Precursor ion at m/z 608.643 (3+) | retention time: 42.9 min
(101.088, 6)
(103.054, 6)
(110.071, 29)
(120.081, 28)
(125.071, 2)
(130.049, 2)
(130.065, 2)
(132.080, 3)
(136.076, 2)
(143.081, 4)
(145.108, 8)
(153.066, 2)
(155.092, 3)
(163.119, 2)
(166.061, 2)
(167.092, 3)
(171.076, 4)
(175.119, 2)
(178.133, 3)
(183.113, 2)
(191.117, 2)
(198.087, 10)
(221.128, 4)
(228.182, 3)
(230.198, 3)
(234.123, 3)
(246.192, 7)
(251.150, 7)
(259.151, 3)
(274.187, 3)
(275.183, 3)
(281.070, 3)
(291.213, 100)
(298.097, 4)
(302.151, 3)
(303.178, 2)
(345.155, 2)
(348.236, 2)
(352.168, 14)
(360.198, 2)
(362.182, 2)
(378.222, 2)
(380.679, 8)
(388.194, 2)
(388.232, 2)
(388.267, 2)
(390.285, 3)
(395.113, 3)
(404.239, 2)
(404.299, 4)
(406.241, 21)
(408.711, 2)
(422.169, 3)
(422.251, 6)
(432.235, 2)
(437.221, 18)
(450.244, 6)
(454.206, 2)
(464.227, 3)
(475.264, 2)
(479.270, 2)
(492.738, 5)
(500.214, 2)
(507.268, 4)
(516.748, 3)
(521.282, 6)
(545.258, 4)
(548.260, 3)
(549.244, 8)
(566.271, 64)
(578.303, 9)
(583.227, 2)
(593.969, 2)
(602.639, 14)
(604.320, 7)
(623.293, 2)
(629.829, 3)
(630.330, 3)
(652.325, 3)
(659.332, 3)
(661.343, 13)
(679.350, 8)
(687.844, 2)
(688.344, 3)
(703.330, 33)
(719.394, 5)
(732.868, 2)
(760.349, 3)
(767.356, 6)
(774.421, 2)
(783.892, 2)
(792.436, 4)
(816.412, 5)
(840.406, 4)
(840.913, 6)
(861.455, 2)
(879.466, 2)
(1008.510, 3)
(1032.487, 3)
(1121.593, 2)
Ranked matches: no confident match

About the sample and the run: The sample was obtained from Homo sapiens. The sample: material: brain vessel tissue; groups in itraq mix: control and three intracranial aneurysm subgroups (pooled). The digesting enzyme was trypsin. The instrument in this experiment was LTQ Orbitrap; ions were fragmented by HCD.